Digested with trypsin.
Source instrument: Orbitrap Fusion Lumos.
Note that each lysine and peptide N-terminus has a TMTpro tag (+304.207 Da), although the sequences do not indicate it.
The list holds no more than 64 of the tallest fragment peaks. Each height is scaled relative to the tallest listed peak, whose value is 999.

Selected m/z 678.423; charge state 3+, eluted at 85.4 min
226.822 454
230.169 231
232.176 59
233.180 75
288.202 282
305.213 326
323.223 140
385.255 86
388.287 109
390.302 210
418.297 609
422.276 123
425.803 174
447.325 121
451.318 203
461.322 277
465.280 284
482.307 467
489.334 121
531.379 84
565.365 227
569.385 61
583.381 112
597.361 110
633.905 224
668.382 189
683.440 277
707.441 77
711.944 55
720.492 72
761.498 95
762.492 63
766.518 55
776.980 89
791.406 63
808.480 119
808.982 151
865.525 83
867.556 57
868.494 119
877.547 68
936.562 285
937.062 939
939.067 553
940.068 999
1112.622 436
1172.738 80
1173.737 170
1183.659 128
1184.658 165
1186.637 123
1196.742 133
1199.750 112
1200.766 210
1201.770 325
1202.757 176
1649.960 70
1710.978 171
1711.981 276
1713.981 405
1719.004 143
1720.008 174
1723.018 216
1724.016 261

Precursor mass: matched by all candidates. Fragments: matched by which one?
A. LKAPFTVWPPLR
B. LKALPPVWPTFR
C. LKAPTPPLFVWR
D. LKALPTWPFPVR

Select A (LKAPFTVWPPLR). Ion types: b and y; matched: 14 for A, 6 for B, 6 for C and 6 for D.

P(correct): 99%
Annotated peaks: y2 at 288.202, whole tag at 305.213, y3 at 385.255, a1 at 390.302, b1 at 418.297, b2^2 at 425.803, b3^2 at 461.322, y4-NH3 at 465.280, y4 at 482.307, b5^2 at 583.381, b6^2 at 633.905, y5 at 668.382, b7^2 at 683.440, y11^2 at 808.480, y11^2 13C at 808.982, y7 at 868.494, y9 at 1112.622, y10 at 1183.659, y10 13C at 1184.658